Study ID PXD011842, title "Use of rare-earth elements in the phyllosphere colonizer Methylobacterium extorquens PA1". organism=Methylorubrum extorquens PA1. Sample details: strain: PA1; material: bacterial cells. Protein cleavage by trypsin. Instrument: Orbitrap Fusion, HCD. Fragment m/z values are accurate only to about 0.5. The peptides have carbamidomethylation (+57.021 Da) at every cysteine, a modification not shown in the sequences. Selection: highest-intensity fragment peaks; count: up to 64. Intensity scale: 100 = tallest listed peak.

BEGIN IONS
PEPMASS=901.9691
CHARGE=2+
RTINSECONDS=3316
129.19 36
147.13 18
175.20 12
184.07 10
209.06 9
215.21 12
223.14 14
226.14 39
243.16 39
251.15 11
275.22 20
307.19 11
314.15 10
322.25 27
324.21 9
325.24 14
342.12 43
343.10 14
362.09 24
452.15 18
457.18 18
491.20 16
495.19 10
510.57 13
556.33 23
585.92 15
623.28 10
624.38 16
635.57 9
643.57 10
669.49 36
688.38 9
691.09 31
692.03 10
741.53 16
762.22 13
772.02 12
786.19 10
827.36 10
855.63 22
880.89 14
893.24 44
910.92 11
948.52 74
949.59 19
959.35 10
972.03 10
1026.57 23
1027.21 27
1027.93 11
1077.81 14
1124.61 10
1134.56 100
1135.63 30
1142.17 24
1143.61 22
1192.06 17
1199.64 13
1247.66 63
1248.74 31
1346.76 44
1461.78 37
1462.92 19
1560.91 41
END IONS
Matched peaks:
129.19 → y1-H2O
147.13 → y1
215.21 → a2
226.14 → b2-NH3
243.16 → b2
275.22 → y3
314.15 → a3
324.21 → b3-H2O
325.24 → b3-NH3
342.12 → b3
457.18 → b4
491.20 → y5
556.33 → b5
624.38 → y12++
669.49 → b6
855.63 → b7
893.24 → p-H2O++
948.52 → y10
949.59 → y10 M+1
1134.56 → y11
1135.63 → y11 M+1
1199.64 → b11
1247.66 → y12
1248.74 → y12 M+1
1346.76 → y13
1461.78 → y14
1462.92 → y14 M+1
1560.91 → y15
Candidates:
#1 NKVDVIWGEASIESGAK, 99%
Modifications: none
Explained intensity: 63%
Bond coverage: 10 of 16
Measured neutral mass: 1801.924 Da